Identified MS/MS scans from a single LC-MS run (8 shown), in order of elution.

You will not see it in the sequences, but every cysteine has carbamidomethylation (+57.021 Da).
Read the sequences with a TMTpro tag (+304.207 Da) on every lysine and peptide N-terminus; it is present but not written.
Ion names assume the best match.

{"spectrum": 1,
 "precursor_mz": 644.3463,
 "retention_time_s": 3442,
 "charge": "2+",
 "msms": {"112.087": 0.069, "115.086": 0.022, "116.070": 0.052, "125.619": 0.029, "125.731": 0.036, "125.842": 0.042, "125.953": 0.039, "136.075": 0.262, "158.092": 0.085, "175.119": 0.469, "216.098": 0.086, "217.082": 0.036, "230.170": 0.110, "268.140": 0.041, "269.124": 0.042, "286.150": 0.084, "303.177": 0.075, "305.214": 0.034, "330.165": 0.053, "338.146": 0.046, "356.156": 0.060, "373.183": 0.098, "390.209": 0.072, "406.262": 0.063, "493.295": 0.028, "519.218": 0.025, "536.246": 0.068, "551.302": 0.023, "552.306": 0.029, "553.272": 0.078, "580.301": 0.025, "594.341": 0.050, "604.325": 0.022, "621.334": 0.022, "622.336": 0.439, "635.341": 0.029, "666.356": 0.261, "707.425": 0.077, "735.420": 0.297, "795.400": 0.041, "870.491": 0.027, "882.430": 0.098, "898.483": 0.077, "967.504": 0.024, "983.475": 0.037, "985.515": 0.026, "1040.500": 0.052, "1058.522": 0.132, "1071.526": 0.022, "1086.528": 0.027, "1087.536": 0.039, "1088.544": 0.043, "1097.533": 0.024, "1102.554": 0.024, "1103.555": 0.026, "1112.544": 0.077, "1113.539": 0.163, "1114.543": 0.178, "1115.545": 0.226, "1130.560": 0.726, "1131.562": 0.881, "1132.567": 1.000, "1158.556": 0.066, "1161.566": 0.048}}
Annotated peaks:
mz,ion
175.119,y(1) +R
303.177,y(2) +Q
390.209,y(3) +S
553.272,y(4) +Y
666.356,y(5) +I
795.400,y(6) +E
882.430,y(7) +S
406.262,b(1) +T
493.295,b(2) +S
622.336,b(3) +E
735.420,b(4) +I
898.483,b(5) +Y
985.515,b(6) +S
158.092,y(1)-17
286.150,y(2)-17
373.183,y(3)-17
536.246,y(4)-17
604.325,b(3)-18
967.504,b(6)-18
594.341,a(3)
707.425,a(4)
870.491,a(5)
635.341,p-18(2+)
330.165,internal-SEI
112.087,imm R-17
136.075,imm Y
305.214,whole tag
Peptide matches:
#1 TSEIYSQR - confident, 99%
Molecular formula: C49[13C]7H91N13[15N]2O19; Calculated monoisotopic mass: 1286.6791 Da; Precursor mass error: -0.8 ppm; From protein: Nebulette (NEBL, O76041)

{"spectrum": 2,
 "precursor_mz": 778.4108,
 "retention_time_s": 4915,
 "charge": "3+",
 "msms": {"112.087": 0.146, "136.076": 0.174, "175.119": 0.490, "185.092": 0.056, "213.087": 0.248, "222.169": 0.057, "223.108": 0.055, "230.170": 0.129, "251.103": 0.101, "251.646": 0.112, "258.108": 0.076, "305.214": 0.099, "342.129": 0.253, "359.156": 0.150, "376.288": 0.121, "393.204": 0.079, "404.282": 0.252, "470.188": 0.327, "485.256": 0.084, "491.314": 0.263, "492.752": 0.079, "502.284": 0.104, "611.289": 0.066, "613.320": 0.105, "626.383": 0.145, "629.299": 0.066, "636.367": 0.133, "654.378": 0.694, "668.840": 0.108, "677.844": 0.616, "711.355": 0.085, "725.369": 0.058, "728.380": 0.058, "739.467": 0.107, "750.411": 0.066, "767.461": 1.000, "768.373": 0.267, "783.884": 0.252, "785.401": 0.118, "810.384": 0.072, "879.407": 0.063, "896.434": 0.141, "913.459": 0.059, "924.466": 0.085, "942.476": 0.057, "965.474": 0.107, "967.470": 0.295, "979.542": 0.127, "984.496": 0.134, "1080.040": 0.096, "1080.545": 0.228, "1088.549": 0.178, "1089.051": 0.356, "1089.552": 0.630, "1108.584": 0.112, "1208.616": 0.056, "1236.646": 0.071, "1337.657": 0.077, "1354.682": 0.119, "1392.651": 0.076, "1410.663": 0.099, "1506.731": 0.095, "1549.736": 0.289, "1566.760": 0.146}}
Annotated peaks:
mz,ion
175.119,y(1) +R
502.284,y(4) +NGR
251.646,y(4)(2+)
728.380,y(6) +PE
785.401,y(7) +G
393.204,y(7)(2+)
913.459,y(8) +Q
984.496,y(9) +A
492.752,y(9)(2+)
613.320,y(11)(2+) +QI
1354.682,y(12) +E
677.844,y(12)(2+)
1566.760,y(14) +PD
783.884,y(14)(2+)
965.474,y(17)(2+) +SYI
404.282,b(1) +V
491.314,b(2) +S
654.378,b(3) +Y
767.461,b(4) +I
979.542,b(6) +PD
1108.584,b(7) +E
1236.646,b(8) +Q
485.256,y(4)-17
711.355,y(6)-17
768.373,y(7)-17
896.434,y(8)-17
967.470,y(9)-17
1080.545,y(10)-17
1208.616,y(11)-17
1337.657,y(12)-17
668.840,y(12)-18(2+)
1549.736,y(14)-17
636.367,b(3)-18
376.288,a(1)
626.383,a(3)
739.467,a(4)
185.092,internal-PD-28
213.087,internal-PD
223.108,internal-SY-28
251.103,internal-SY
258.108,internal-EQ
342.129,internal-PDE
470.188,internal-PDEQ
112.087,imm R-17
136.076,imm Y
305.214,whole tag
Peptide matches:
#1 VSYIPDEQIAQGPENGRR - confident, 99%
Molecular formula: C94[13C]7H162N28[15N]2O33; Calculated monoisotopic mass: 2332.2096 Da; Precursor mass error: +0.4 ppm; From protein: Insulin-like growth factor 2 mRNA-binding protein 1 (IGF2BP1, Q9NZI8)

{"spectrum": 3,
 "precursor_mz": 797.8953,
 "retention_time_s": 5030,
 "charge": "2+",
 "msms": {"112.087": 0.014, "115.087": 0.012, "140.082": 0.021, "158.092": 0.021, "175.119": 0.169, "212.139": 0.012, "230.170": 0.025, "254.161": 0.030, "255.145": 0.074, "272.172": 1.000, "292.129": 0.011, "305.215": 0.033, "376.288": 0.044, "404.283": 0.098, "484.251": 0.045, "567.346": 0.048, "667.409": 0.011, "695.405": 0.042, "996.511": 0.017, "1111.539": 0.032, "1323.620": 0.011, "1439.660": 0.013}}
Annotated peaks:
mz,ion
175.119,y(1) +R
272.172,y(2) +P
484.251,y(4) +PD
404.283,b(1) +V
567.346,b(2) +Y
695.405,b(3) +Q
996.511,b(5) +WD
1111.539,b(6) +D
1323.620,b(8) +PD
158.092,y(1)-17
254.161,y(2)-18
255.145,y(2)-17
376.288,a(1)
667.409,a(3)
292.129,internal-YQ
112.087,imm R-17
305.215,whole tag
Peptide matches:
#1 VYQWDDPDPR - confident, 99%
Molecular formula: C66[13C]7H104N16[15N]2O22; Calculated monoisotopic mass: 1593.7748 Da; Precursor mass error: +0.8 ppm; From protein: Fatty acid synthase (FASN, P49327)

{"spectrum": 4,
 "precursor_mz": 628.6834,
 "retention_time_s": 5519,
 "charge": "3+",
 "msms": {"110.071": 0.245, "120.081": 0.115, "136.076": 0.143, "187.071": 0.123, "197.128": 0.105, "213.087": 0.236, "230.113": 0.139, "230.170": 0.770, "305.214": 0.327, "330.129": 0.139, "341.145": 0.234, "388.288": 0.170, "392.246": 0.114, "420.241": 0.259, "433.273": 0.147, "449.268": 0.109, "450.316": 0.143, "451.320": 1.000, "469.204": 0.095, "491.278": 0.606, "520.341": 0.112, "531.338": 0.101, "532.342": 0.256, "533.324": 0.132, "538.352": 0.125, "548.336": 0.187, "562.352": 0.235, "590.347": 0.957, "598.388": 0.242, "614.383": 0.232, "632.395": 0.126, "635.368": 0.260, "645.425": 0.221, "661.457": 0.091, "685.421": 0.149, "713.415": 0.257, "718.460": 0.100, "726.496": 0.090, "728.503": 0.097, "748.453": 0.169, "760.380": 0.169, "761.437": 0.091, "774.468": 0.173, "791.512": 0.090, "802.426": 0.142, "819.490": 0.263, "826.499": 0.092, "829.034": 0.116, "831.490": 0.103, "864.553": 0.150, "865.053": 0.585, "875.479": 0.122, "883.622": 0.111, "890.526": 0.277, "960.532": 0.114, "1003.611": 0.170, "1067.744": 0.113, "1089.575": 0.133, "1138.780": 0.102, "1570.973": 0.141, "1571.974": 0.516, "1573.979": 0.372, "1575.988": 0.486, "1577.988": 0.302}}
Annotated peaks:
mz,ion
451.320,y(1) +K
598.388,y(2) +F
713.415,y(3) +D
826.499,y(4) +L
420.241,b(1) +D
491.278,b(2) +A
590.347,b(3) +V
802.426,b(5) +PD
392.246,a(1)
562.352,a(3)
341.145,internal-PDQ
469.204,internal-PDQQ
120.081,imm F
305.214,whole tag
Peptide matches:
#1 DAVPDQQLDFK - confident, 99%
Molecular formula: C72[13C]14H136N16[15N]4O26; Calculated monoisotopic mass: 1883.0286 Da; Precursor mass error: -0.1 ppm; From protein: Putative ATP-dependent RNA helicase DHX57 (DHX57, Q6P158)
Further peaks fit a co-eluting peptide: SGVSLAALKK, charge 3, m/z 629.41; its peaks: b(2) 449.268, b(3) 548.336, b(4) 635.368, b(5) 748.453, b(6) 819.490, y(2) 883.622, b(7) 890.526, b(8) 1003.611, y(4) 1067.744, y(5) 1138.780

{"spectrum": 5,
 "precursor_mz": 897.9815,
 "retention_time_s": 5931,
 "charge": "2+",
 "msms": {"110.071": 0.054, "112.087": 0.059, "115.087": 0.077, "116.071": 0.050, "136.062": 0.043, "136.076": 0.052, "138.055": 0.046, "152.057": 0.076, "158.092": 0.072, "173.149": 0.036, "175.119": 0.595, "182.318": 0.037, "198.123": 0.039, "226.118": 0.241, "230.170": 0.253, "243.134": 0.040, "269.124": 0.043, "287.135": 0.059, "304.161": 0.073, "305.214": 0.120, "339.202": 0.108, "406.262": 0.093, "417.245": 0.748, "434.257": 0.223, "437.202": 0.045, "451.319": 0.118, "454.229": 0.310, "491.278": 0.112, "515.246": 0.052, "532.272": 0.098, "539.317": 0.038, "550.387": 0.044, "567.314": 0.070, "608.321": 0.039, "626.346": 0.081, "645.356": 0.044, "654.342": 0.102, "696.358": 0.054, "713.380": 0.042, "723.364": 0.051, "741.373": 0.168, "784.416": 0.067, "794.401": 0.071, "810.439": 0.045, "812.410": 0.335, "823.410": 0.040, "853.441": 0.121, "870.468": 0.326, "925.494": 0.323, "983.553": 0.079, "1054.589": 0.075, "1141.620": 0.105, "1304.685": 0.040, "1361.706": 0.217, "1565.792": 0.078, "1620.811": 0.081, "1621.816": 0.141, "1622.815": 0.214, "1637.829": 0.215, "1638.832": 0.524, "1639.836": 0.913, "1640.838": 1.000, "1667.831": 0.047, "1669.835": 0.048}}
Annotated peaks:
mz,ion
175.119,y(1) +R
304.161,y(2) +E
417.245,y(3) +I
532.272,y(4) +D
645.356,y(5) +L
870.468,y(7) +PQ
983.553,y(8) +L
1054.589,y(9) +A
1141.620,y(10) +S
1304.685,y(11) +Y
1361.706,y(12) +G
434.257,b(1) +E
491.278,b(2) +G
654.342,b(3) +Y
741.373,b(4) +S
812.410,b(5) +A
925.494,b(6) +L
158.092,y(1)-17
287.135,y(2)-17
515.246,y(4)-17
853.441,y(7)-17
723.364,b(4)-18
794.401,b(5)-18
406.262,a(1)
626.346,a(3)
713.380,a(4)
784.416,a(5)
198.123,internal-PQ-28
226.118,internal-PQ
243.134,internal-IE
339.202,internal-LPQ
454.229,internal-PQLD
567.314,internal-PQLDI
696.358,internal-PQLDIE
112.087,imm R-17
136.076,imm Y
305.214,whole tag
Peptide matches:
#1 EGYSALPQLDIER - confident, 99%
Molecular formula: C73[13C]7H128N18[15N]2O26; Calculated monoisotopic mass: 1793.9484 Da; Precursor mass error: +0.0 ppm; From protein: Serine--tRNA ligase, mitochondrial (SARS2, Q9NP81)

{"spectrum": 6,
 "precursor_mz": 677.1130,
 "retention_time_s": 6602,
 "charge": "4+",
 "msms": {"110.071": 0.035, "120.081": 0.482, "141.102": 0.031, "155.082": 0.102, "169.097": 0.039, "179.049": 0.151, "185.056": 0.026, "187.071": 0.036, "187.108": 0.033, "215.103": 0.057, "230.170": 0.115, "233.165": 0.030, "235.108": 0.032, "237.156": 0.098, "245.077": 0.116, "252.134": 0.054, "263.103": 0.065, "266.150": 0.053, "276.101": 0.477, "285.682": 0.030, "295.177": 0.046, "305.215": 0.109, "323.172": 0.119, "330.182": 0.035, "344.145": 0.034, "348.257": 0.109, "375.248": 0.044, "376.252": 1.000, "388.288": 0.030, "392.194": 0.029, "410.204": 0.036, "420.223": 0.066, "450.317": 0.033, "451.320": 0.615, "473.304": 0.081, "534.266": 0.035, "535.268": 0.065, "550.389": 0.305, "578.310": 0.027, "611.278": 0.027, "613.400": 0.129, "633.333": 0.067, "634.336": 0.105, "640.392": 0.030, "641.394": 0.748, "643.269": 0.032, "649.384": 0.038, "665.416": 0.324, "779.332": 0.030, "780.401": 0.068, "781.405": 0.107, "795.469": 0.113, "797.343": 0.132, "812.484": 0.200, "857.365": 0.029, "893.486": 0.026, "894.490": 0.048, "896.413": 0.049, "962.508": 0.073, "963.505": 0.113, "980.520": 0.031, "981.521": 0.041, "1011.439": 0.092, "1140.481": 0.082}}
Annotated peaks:
mz,ion
451.320,y(1) +K
550.389,y(2) +V
665.416,y(3) +D
812.484,y(4) +F
376.252,b(1) +A
473.304,b(2) +P
641.394,b(4) +PA
795.469,b(6) +PG
348.257,a(1)
613.400,a(4)
141.102,internal-PA-28
155.082,internal-PG
169.097,internal-PA
187.071,internal-GE
187.108,internal-VD-28
215.103,internal-VD
235.108,internal-FD-28
245.077,internal-DE
252.134,internal-PGP
263.103,internal-FD
266.150,internal-PPA
323.172,internal-PAPG
344.145,internal-EVD
410.204,internal-PGPAS
420.223,internal-PPAPG
120.081,imm F
305.215,whole tag
Peptide matches:
#1 APPAPGPASGGSGEVDELFDVK - probable, 90%
Molecular formula: C108[13C]14H191N25[15N]4O39; Calculated monoisotopic mass: 2704.4205 Da; Precursor mass error: +0.9 ppm; From protein: Coatomer subunit epsilon (COPE, O14579)

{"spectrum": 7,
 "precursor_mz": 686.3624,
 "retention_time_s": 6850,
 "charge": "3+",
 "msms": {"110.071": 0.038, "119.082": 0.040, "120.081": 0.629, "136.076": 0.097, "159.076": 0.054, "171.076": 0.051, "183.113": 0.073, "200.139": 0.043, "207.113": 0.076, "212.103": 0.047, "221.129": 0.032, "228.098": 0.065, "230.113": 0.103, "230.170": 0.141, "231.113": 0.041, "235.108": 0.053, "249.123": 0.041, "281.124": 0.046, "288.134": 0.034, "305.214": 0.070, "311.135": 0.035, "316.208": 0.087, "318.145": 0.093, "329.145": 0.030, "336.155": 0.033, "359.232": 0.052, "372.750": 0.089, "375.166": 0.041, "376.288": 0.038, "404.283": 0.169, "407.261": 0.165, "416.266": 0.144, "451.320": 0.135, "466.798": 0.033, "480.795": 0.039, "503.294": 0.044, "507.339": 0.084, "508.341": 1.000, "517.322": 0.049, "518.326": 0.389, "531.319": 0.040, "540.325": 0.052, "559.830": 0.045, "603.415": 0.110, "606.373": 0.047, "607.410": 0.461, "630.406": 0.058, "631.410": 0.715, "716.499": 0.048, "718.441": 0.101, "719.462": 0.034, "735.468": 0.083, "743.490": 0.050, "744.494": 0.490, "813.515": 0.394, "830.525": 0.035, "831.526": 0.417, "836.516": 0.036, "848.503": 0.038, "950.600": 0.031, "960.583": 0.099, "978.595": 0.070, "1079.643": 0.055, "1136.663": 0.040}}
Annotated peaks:
mz,ion
416.266,y(4)
503.294,y(5) +S
606.373,b(3) +LST
719.462,b(4) +L
848.503,b(5) +E
136.076,imm Y
305.214,whole tag
Peptide matches:
#1 LSTLEYDGEEISGLAR - probable, 90%
Molecular formula: C83[13C]7H146N20[15N]2O32; Calculated monoisotopic mass: 2056.0649 Da; Precursor mass error: +0.2 ppm; From protein: Semaphorin-6D (SEMA6D, Q8NFY4)
Further peaks fit a co-eluting peptide: VNLLSFTGSTQVGK, charge 3, m/z 687.07; its peaks: y(1) 451.320, y(2) 508.341, b(2) 518.326, y(3) 607.410, b(3) 631.410, y(4) 735.468, b(4) 744.494, b(5) 831.526, y(5) 836.516, b(6) 978.595, b(7) 1079.643, b(8) 1136.663

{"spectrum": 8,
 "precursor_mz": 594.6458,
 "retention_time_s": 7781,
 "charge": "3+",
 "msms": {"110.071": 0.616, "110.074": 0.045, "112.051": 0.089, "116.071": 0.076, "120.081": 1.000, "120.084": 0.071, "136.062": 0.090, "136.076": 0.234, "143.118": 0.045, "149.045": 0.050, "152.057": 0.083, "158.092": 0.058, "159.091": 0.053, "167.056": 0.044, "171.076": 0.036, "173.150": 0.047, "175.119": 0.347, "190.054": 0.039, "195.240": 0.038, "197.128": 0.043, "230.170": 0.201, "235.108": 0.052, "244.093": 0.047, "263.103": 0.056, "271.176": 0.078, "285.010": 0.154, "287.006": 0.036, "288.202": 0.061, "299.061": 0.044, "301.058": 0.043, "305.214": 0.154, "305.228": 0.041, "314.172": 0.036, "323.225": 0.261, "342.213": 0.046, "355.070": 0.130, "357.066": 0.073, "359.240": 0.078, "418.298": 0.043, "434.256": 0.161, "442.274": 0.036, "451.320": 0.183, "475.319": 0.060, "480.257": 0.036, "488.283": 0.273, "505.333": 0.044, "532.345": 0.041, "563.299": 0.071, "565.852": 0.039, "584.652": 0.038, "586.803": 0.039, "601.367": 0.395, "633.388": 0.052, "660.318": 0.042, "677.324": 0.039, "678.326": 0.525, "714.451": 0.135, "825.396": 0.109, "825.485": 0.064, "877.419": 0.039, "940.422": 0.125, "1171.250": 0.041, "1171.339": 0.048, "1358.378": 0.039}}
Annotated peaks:
mz,ion
175.119,y(1) +R
288.202,y(2) +L
359.240,y(3) +A
488.283,y(4) +E
601.367,y(5) +L
714.451,y(6) +L
434.256,b(1) +E
563.299,b(2) +E
678.326,b(3) +D
825.396,b(4) +F
940.422,b(5) +D
158.092,y(1)-17
271.176,y(2)-17
342.213,y(3)-17
825.485,y(7)-17
660.318,b(3)-18
235.108,internal-DF-28
244.093,internal-DQ
263.103,internal-DF
314.172,internal-LEA
120.081,imm F
305.214,whole tag
Peptide matches:
#1 EEDFDQLLEALR - confident, 99%
Molecular formula: C72[13C]7H125N17[15N]2O27; Calculated monoisotopic mass: 1780.9168 Da; Precursor mass error: -0.7 ppm; From protein: Paladin (PALD1, Q9ULE6)

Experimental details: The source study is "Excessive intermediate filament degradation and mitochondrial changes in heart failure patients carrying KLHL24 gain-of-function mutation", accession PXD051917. The sample is from Homo sapiens. Digestion enzyme: trypsin. Instrument: Orbitrap Exploris 480; fragmentation: HCD.